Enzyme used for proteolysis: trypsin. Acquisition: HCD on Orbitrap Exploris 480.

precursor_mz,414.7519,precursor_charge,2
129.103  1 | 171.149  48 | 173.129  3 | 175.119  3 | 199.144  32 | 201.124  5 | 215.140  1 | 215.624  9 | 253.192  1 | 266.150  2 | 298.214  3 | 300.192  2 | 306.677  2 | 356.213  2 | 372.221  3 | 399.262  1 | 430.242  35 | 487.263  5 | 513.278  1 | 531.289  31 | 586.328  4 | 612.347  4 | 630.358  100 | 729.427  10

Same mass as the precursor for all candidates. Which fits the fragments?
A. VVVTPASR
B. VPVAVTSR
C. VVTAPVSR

VVVTPASR, labeled A.

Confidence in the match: secure
Interpreted peaks: 175.12 y1, 430.24 y4, 215.62 y4++, 531.29 y5, 266.15 y5++, 630.36 y6, 729.43 y7, 199.14 b2, 298.21 b3, 399.26 b4, 513.28 y5-H2O, 612.35 y6-H2O, 306.68 y6-H2O++, 356.21 y7-H2O++, 171.15 a2, 173.13 int. VT-CO, 201.12 int. VT, 300.19 int. VVT